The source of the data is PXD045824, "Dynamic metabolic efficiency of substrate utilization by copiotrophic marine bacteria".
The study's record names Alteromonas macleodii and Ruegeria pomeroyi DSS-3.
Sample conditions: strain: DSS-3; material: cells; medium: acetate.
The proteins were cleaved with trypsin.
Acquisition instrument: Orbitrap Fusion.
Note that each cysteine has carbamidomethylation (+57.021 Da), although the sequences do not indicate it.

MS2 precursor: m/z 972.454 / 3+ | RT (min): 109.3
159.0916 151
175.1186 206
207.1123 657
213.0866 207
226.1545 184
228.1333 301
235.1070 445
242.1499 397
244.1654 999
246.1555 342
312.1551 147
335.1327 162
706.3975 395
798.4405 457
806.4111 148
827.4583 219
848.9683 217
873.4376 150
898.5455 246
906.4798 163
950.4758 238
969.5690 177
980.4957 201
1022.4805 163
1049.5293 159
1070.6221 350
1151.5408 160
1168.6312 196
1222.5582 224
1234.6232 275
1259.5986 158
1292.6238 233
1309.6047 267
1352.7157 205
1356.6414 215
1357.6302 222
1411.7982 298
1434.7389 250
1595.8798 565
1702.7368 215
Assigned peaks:
244.1654,y2
969.5690,y10
1070.6221,y11
1411.7982,y14
706.3975,y14++
1595.8798,y16
798.4405,y16++
848.9683,y17++
906.4798,y18++
1259.5986,y24++
235.1070,b2
226.1545,y2-H2O
207.1123,a2
242.1499,LAG internal
335.1327,YGN internal
159.0916,imm W
Best match: AYYGNSDWM[Oxidation]DTPSPMLTAGDKLAGLPK
Confidence in the match: probable, 90%
Neutral mass: 2914.340 Da | Residues the ladder does not order: A1-Y2, G4-M9, P12-S13, P14-L16, A18-L25, P26-K27